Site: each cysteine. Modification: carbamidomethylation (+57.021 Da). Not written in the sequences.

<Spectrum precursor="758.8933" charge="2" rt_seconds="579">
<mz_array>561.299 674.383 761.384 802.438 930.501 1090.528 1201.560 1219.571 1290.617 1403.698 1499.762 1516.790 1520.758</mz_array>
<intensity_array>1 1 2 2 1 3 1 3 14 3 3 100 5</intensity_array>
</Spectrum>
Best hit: LIAECQQLKEER
Conf.: near certain, 99%
Formula: C63H109N19O22S
Precursor error: +0.3 ppm
Cleavages seen: 8 of 11
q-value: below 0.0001
Precursor neutral mass: 1515.772 Da
Order not fixed by the main ion series: K9-R12
Ion assignments: y4 = 561.299, y5 = 674.383, y6 = 802.438, y7 = 930.501, y8 = 1090.528, y9 = 1219.571, y10 = 1290.617, y11 = 1403.698, y9-H2O = 1201.560

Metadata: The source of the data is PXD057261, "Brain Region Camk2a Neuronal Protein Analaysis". Sampled organism(s): Mus musculus. Brain tissue sonicated in urea/SDS lysis buffer, lipid and nucleic acid removal, pre-clearing, enrichment of azide-labelled proteins on DBCO agarose beads, digestion, desalting; nanoElute C18 25 cm, 32 min gradient, timsTOF Pro DDA-PASEF. Conditions of this sample: extract: BONCAT-labelled protein enrichment (DBCO beads). The proteins underwent trypsin digestion. Mass spectrometer used: timsTOF Pro.